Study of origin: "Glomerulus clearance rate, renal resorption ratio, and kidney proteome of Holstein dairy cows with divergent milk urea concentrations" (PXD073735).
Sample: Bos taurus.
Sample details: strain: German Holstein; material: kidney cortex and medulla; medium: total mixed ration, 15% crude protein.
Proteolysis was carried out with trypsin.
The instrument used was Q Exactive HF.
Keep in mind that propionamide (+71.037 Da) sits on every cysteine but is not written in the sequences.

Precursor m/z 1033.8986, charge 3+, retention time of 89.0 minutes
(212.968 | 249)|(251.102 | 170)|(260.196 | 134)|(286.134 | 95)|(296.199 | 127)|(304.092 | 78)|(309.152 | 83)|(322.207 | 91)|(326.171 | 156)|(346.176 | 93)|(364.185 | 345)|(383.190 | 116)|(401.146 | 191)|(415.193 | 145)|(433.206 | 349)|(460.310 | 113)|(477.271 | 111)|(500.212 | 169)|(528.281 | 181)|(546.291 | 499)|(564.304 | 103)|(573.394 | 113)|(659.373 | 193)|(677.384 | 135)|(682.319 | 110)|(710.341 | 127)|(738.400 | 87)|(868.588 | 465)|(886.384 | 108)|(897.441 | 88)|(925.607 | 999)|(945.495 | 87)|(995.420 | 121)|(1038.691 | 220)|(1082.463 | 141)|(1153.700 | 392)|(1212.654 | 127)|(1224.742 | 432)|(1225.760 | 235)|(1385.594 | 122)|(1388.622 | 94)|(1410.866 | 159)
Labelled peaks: 260.196: y2+ +LK; 460.310: y4+ +SL; 573.394: y5+ +L; 868.588: y8+ +PVV; 925.607: y9+ +G; 1038.691: y10+ +L; 1153.700: y11+ +D; 1224.742: y12+ +A; 1410.866: y14+ +SV; 251.102: b2+ +SY; 364.185: b3+ +L; 477.271: b4+ +L; 564.304: b5+ +S; 677.384: b6+ +L; 346.176: b3-H2O+; 546.291: b5-H2O+; 659.373: b6-H2O+; 326.171: PID internal; 383.190: PIDG internal; 401.146: PMGD internal
Best candidate: SYLLSLPMGDVPIDGMSVADLGPVVLSLLK
Confidence: fairly high
Alternative assignments: n/a
Formula: C141H235N31O42S2
Mass error: +3.0 ppm
Source protein: NmrA-like family domain-containing protein 1 (NMRAL1, Q0VCN1)
Species: Bos taurus
Observed mass: 3098.674 Da